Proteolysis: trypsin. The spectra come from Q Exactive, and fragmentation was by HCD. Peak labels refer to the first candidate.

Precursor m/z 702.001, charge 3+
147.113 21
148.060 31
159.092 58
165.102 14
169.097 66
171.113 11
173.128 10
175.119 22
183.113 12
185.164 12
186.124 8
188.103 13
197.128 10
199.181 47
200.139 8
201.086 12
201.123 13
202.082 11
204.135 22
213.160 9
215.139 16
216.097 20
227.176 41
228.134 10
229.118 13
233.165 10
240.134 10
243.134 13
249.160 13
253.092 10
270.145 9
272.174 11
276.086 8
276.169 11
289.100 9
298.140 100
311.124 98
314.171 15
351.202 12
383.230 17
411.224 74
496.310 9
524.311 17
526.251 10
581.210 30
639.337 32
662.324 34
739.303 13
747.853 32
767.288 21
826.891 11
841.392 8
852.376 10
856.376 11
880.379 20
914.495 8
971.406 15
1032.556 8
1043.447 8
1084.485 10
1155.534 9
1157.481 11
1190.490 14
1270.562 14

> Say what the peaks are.
148.060 [y1] | 311.124 [y2] | 1190.490 [y9] | 169.097 [b2] | 298.140 [b3] | 411.224 [b4] | 524.311 [b5] | 639.337 [b6] | 914.495 [b8] | 747.853 [b13 2+] | 270.145 [a3] | 383.230 [a4] | 496.310 [a5] | 199.181 [internal LI-CO] | 201.086 [internal AE] | 201.123 [internal ID-CO] | 215.139 [internal EL-CO] | 227.176 [internal LI] | 229.118 [internal ID] | 243.134 [internal EL] | 253.092 [internal HD] | 276.169 [internal FK] | 314.171 [internal AEL] | 581.210 [internal PC[Carbamidomethyl]AHD] | 767.288 [internal PC[Carbamidomethyl]AHDW] | 159.092 [immonium W]

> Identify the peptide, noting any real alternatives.
PAELIDFKPC[Carbamidomethyl]AHDWIYE
Est. probability: 0.99

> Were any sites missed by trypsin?
There are none.